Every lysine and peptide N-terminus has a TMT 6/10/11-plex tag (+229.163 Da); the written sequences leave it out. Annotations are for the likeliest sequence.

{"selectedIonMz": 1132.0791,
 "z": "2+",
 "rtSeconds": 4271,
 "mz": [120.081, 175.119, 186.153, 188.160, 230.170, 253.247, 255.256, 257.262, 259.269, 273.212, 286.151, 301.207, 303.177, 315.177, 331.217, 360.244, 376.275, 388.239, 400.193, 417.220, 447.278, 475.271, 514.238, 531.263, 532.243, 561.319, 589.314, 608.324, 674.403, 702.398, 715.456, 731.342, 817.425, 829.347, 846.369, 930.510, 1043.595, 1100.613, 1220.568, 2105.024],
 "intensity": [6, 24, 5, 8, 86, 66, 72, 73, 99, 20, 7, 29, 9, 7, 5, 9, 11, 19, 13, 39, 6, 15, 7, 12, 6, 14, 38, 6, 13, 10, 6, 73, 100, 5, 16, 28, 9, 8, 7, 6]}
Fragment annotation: 175.12 y1+, 303.18 y2+, 417.22 y3+, 531.26 y4+, 731.34 y6+, 846.37 y7+, 1220.57 y11+, 301.21 b1+, 388.24 b2+, 475.27 b3+, 589.31 b4+, 702.40 b5+, 817.43 b6+, 930.51 b7+, 1043.60 b8+, 1100.61 b9+, 286.15 y2-NH3+, 400.19 y3-NH3+, 514.24 y4-NH3+, 829.35 y7-NH3+, 273.21 a1+, 360.24 a2+, 447.28 a3+, 561.32 a4+, 674.40 a5+, 120.08 F immonium, 230.17 tag ion
Best candidate: ASSNLDLLGFGIN[Deamidated]AENNQR (prob. 0.90); or ASSNLDLLGFGINAEN[Deamidated]NQR (prob. 0.10)
The site of the modification is ambiguous.
Formula: C93[13C]4H156N27[15N]O34
Calculated monoisotopic mass: 2262.1443 Da
Mass error: -0.3 ppm
Share of listed intensity explained: 63%
Bond coverage: 15 of 18
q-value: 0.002
Order taken from the database: F10-I12, A14-E15

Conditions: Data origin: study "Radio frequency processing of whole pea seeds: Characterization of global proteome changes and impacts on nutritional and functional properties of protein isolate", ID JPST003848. The sample material stems from Lathyrus oleraceus subsp. oleraceus. Experimental condition: material: seed protein isolate. The enzyme used for digestion was trypsin. For these measurements the instrument was Q Exactive.